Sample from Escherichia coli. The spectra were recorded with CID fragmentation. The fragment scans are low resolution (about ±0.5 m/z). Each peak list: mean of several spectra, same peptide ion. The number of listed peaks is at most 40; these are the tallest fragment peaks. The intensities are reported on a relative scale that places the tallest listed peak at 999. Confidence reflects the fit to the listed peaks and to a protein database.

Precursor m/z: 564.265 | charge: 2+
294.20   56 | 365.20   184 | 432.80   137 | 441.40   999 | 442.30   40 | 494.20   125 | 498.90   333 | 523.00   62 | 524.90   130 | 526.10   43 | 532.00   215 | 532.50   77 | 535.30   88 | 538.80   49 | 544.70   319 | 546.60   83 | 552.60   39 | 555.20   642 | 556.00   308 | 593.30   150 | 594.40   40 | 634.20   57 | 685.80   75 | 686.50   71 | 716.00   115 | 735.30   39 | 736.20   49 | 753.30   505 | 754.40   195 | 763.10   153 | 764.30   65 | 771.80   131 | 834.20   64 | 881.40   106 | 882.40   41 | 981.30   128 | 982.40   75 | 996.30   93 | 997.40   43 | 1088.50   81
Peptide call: MDKC(+57.02)VEAFK
Assignment confidence: confident, 99%
Mods: carbamidomethylation on C4; Formula: C48H78N12O15S2; Calculated mass: 1126.5151 Da; Explained intensity: 63%; Bonds covered: 8 of 8; Residues whose order the peaks leave open: none
What each peak is:
294.20   56 <y2> | 365.20   184 <y3> | 432.80   137 <?> | 441.40   999 <y7^2> | 442.30   40 <?> | 494.20   125 <y4> | 498.90   333 <y8^2> | 523.00   62 <?> | 524.90   130 <?> | 526.10   43 <?> | 532.00   215 <?> | 532.50   77 <?> | 535.30   88 <?> | 538.80   49 <?> | 544.70   319 <?> | 546.60   83 <?> | 552.60   39 <?> | 555.20   642 <p-18^2> | 556.00   308 <?> | 593.30   150 <y5> | 594.40   40 <y5 M+1> | 634.20   57 <b5> | 685.80   75 <?> | 686.50   71 <?> | 716.00   115 <?> | 735.30   39 <?> | 736.20   49 <y6-17> | 753.30   505 <y6> | 754.40   195 <y6 M+1> | 763.10   153 <?> | 764.30   65 <?> | 771.80   131 <?> | 834.20   64 <b7> | 881.40   106 <y7> | 882.40   41 <y7 M+1> | 981.30   128 <b8> | 982.40   75 <b8 M+1> | 996.30   93 <y8> | 997.40   43 <y8 M+1> | 1088.50   81 <?>